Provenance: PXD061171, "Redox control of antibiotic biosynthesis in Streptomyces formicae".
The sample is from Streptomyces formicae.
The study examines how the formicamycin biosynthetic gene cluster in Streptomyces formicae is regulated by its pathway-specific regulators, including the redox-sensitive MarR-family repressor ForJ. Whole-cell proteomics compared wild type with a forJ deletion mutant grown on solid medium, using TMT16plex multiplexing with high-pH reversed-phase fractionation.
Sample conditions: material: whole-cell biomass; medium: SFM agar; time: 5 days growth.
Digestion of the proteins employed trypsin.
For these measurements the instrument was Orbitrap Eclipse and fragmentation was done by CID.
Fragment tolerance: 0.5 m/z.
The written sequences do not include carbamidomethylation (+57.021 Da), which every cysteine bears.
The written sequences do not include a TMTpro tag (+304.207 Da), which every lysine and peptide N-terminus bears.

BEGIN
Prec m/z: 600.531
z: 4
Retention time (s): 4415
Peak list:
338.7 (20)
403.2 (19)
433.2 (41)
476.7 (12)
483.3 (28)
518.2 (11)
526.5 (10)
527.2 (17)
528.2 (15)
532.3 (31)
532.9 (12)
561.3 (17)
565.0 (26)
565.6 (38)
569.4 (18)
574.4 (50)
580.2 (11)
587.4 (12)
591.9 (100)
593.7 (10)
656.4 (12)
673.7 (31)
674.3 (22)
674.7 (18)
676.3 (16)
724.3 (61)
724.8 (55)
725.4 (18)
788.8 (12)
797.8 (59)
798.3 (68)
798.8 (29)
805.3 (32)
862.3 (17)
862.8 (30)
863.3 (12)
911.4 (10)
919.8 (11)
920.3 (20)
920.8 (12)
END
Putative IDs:
* QQDEFTCMSCFLVHHR: 0.99
Elemental formula: C96[13C]7H156N28[15N]2O30S3
Monoisotopic mass: 2398.0941 Da
Matched intensity: 38%
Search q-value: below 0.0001
Species: Streptomyces formicae
Measured neutral mass: 2398.095 Da
Order taken from the database: M8-R16
Annotation:
593.7,y9^2
673.7,y10^2
724.3,y11^2
483.3,y11^3
798.3,y12^2
532.3,y12^3
862.8,y13^2
920.3,y14^2
656.4,y15^3
433.2,b1
561.3,b2
676.3,b3
805.3,b4